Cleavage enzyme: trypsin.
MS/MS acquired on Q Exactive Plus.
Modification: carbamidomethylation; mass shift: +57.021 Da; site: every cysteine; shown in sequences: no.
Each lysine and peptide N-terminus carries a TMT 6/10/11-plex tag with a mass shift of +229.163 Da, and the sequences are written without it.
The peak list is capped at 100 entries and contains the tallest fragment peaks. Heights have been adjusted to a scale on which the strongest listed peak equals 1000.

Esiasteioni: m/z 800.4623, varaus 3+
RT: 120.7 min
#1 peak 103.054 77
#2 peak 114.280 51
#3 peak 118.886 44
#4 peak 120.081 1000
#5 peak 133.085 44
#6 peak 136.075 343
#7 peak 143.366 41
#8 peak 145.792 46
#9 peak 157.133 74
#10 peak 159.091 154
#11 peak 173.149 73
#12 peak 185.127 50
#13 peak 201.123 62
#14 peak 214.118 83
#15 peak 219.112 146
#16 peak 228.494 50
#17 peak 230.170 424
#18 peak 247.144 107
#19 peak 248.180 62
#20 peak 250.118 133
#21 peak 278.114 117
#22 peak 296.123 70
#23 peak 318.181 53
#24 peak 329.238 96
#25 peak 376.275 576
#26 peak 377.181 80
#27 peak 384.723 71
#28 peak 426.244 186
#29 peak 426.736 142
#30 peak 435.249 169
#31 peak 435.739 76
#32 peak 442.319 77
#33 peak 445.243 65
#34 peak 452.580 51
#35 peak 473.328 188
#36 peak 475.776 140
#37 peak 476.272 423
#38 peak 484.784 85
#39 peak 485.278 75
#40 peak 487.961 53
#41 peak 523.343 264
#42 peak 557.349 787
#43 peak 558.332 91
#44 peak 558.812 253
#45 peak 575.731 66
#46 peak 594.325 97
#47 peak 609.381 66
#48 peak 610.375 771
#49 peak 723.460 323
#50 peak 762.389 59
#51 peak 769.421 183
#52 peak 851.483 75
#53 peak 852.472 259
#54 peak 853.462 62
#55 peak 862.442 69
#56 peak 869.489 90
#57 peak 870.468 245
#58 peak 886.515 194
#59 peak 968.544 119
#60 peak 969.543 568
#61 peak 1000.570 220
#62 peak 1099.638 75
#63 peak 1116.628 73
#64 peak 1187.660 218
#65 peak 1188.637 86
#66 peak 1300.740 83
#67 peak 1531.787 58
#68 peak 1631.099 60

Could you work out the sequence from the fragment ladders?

Precursor (3+) at m/z 800.4623: neutral mass 2398.365 Da.

The y series goes from the C-terminus, and its starting value is water plus a proton (19.018):
y1 376.275: +357.257 = K(+229.16)
y2 523.343: +147.068 = F
y3 610.375: +87.032 = S
y4 723.460: +113.085 = L/I
y5 886.515: +163.055 = Y
y6 1000.570: +114.055 = N
y7 1099.638: +99.068 = V
Remaining mass between the last y ion and MH+: 1299.73 = a gap, left open

b fragments, read from the N-terminus, starting with one proton (1.007):
b1 329.238: +328.231 = V with the terminal +229.16
b2 442.319: +113.081 = L/I
b3 557.349: +115.030 = D
b5 769.421: +212.072 = a gap, perhaps D + P
b6 870.468: +101.047 = T
b7 969.543: +99.075 = V
b8 1116.628: +147.085 = F
b9 1187.660: +71.032 = A
b10 1300.740: +113.080 = L/I

Sequence with mass gaps: VLD(212.072 Da)TVFALVNYLSFK. I and L are not distinguished.

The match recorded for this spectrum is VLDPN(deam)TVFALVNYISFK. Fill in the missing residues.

The gap of 212.072 is PN(deam), calculated 212.080.
The peptide's calculated mass is 2398.355 Da.

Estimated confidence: probable
Labelled peaks:
* 120.081 = imm. F
* 136.075 = imm. Y
* 157.133 = internal-AL-CO
* 185.127 = internal-AL
* 201.123 = internal-TV
* 214.118 = internal-VN
* 219.112 = internal-FA
* 230.170 = cleaved tag
* 247.144 = internal-VF
* 250.118 = internal-NY-CO
* 278.114 = internal-NY
* 318.181 = internal-VFA
* 329.238 = b1+
* 376.275 = y1+
* 377.181 = internal-VNY
* 435.249 = y5-NH3++
* 442.319 = b2+
* 523.343 = y2+
* 557.349 = b3+
* 610.375 = y3+
* 723.460 = y4+
* 769.421 = b5+
* 852.472 = b6-H2O+
* 853.462 = b6-NH3+
* 869.489 = y5-NH3+
* 870.468 = b6+
* 886.515 = y5+
* 969.543 = b7+
* 1000.570 = y6+
* 1099.638 = y7+
* 1116.628 = b8+
* 1187.660 = b9+
* 1300.740 = b10+